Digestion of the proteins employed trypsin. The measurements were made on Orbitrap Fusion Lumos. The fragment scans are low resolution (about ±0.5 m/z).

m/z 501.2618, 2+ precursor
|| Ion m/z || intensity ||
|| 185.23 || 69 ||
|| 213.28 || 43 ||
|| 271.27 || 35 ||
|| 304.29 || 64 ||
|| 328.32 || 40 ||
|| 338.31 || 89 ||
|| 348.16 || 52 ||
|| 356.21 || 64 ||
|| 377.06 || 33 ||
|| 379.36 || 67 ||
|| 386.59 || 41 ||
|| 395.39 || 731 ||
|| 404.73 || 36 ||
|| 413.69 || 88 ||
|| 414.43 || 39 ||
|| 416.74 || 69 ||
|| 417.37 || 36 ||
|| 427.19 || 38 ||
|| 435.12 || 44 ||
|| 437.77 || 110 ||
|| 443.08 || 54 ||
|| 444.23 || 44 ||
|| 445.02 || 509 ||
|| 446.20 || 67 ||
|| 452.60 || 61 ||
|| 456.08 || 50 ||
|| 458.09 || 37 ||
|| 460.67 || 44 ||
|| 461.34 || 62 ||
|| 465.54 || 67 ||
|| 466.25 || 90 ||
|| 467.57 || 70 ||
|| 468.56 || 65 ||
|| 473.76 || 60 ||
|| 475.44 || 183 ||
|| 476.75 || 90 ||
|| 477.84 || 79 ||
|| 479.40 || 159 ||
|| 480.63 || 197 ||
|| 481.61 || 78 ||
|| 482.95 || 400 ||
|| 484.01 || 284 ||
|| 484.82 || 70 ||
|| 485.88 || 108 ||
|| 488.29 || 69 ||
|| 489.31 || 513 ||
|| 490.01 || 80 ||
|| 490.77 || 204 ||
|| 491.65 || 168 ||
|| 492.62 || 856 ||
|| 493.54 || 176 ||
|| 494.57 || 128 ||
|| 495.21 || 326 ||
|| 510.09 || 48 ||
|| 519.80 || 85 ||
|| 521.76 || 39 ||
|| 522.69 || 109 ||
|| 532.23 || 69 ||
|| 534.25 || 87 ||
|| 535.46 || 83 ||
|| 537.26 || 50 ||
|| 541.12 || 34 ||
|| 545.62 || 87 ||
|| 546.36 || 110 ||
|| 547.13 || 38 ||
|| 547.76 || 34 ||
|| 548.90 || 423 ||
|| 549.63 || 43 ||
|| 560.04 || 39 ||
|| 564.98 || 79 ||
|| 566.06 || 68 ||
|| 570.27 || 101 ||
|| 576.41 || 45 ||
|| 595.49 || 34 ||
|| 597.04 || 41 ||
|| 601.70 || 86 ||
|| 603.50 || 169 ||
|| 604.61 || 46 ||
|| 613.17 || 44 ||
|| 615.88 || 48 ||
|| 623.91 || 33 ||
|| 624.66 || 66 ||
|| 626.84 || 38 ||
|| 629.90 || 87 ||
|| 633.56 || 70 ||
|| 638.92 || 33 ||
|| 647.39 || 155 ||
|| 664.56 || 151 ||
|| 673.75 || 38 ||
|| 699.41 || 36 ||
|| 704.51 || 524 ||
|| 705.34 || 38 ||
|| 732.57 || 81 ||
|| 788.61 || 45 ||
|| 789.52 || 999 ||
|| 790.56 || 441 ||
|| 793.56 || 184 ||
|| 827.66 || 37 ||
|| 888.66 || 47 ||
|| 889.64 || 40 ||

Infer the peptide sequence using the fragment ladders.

At charge 2+, a precursor m/z of 501.2618 gives a neutral mass of 1000.509 Da.

The y ladder begins at 19.018 (water plus a proton) and is read from the C-terminus:
y2 338.31: +319.29 = a gap (could be R + Y, in either order)
y3 475.44: +137.13 = H
y4 603.50: +128.06 = K/Q
y5 732.57: +129.07 = E
y6 789.52: +56.95 = G
y7 888.66: +99.14 = V
Gap between the last y ion and the whole peptide (MH+): 112.86 = L/I

From the N-terminus, the b series, with one proton (1.007) as its origin:
b2 213.28: +212.27 = a gap (could be D + P, or L/I + V, in either order)
b ion 664.56: +451.28 = a gap, not read here
b ion 827.66: +163.10 = Y
(MH+ - H2O) less the final b ion: 155.85 = R

The spectrum matches IVGEQHYR, whose calculated mass is 1000.509 Da. The mass differences alone cannot distinguish L from I or K from Q.

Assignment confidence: 99%
Ion assignments: y_2 +YR = 338.31; y_3 +H = 475.44; y_4 +Q = 603.50; y_5 +E = 732.57; y_6 +G = 789.52; y_6²⁺ = 395.39; y_7 +V = 888.66; y_7²⁺ = 445.02; b_2 +IV = 213.28; b_6 = 664.56; b_7 +Y = 827.66; b_6-NH3 = 647.39; a_2 = 185.23; precursor-H2O²⁺ = 492.62; y_4+i = 604.61; y_6+i = 790.56